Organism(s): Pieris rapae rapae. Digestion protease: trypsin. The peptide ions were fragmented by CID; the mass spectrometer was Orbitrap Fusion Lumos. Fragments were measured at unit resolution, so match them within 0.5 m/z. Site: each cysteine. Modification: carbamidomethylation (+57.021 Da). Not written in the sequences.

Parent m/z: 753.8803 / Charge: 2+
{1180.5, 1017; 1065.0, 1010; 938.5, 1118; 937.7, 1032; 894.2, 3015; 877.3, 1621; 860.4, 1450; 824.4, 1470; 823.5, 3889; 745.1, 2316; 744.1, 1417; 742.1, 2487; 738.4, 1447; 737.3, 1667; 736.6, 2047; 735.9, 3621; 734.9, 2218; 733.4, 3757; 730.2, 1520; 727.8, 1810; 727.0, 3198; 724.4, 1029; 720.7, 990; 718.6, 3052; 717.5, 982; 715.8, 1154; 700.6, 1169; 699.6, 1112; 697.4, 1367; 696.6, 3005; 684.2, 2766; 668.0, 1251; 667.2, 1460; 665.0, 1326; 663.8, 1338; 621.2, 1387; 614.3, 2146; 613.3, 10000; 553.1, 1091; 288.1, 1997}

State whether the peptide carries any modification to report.
None.

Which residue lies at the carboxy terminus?
Arginine, symbol R.

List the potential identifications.
NPDENNPIPLDLR
Confidence: very strong, 99%
Runners-up: nothing close

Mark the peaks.
288.1 is y2 | 553.1 is b5-NH3 | 613.3 is y5 | 614.3 is y5 isotope | 667.2 is b6-NH3 | 684.2 is b6 | 696.6 is y12++ | 745.1 is prec-H2O++ | 823.5 is y7 | 824.4 is y7 isotope | 877.3 is b8-NH3 | 1180.5 is y10

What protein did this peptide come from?
Aminopeptidase (PIBRA_LOCUS11435, A0A9P0TTY5, Pieris brassicae), residues 745 to 757; it is shared, with other genes numbering 2.

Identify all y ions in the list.
y2, y5, y7, y10 and y12.

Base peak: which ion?
m/z 613.3 is due to y5, that is, the last 5 residues (PLDLR), charge 1+.